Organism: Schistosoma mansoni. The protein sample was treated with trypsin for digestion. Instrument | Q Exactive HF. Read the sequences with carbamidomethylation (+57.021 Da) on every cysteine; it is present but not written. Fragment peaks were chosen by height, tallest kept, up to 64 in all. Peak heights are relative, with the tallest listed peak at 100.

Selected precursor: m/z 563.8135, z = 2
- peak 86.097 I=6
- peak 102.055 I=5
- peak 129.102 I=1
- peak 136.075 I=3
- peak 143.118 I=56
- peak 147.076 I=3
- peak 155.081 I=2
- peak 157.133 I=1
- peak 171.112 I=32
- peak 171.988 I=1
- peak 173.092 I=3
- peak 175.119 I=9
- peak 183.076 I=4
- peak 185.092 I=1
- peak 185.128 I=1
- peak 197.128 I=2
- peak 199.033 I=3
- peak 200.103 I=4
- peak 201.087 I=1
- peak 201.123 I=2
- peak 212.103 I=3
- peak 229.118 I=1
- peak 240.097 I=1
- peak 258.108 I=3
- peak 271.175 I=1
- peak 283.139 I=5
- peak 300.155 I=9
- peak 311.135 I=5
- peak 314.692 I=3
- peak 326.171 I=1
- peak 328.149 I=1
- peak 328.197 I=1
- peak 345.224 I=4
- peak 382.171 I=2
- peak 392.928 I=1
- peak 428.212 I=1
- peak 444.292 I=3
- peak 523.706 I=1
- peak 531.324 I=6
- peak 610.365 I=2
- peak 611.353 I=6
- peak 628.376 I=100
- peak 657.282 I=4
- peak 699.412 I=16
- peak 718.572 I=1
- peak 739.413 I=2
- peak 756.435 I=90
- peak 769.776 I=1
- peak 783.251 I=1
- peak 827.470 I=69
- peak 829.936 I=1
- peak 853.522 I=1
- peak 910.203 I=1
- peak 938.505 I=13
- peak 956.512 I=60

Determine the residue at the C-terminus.
Arginine (R)

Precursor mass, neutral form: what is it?
1125.612 Da; that is (m/z − 1.00728) times 2.

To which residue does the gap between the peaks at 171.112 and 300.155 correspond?
Subtraction gives 129.043, which matches the residue mass of glutamate (E) (129.043).

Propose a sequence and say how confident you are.
AVEAGAPSVGIR (99%)

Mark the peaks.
[(86.097, "imm(L/I)"), (102.055, "imm(E)"), (143.118, "a2"), (171.112, "b2"), (173.092, "int EA-CO"), (175.119, "y1"), (183.076, "int EA-H2O"), (185.092, "int PS"), (200.103, "int AGA"), (201.087, "int EA"), (201.123, "int VE-CO"), (229.118, "int VE"), (240.097, "int EAG-H2O"), (258.108, "int EAG"), (271.175, "y2-NH3"), (300.155, "b3"), (314.692, "y6^2"), (328.197, "y3-NH3"), (345.224, "y3"), (428.212, "b5"), (444.292, "y4"), (531.324, "y5"), (610.365, "y6-H2O"), (611.353, "y6-NH3"), (628.376, "y6"), (699.412, "y7"), (739.413, "y8-NH3"), (756.435, "y8"), (827.470, "y9"), (938.505, "y10-H2O"), (956.512, "y10")]